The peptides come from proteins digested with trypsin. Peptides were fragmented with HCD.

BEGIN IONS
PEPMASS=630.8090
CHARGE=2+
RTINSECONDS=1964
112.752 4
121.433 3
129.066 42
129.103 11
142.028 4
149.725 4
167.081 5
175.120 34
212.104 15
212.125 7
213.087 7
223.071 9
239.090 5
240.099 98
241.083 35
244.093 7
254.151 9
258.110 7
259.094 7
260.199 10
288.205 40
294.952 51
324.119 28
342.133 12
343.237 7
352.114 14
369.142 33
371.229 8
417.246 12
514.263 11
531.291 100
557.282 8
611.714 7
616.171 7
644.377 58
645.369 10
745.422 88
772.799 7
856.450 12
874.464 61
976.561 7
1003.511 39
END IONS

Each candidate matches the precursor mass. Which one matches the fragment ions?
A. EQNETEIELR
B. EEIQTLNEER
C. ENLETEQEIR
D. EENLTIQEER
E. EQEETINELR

EQEETINELR, listed as E.

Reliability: firm
Assignments:
y1	175.120
b2-18	240.099
b2-17	241.083
internal NE	244.093
b2	258.110
internal EE	259.094
y2	288.205
b3-18	369.142
y3	417.246
y4-17	514.263
y4	531.291
y9-18^2	557.282
y5	644.377
y6	745.422
y7-18	856.450
y7	874.464
y8	1003.511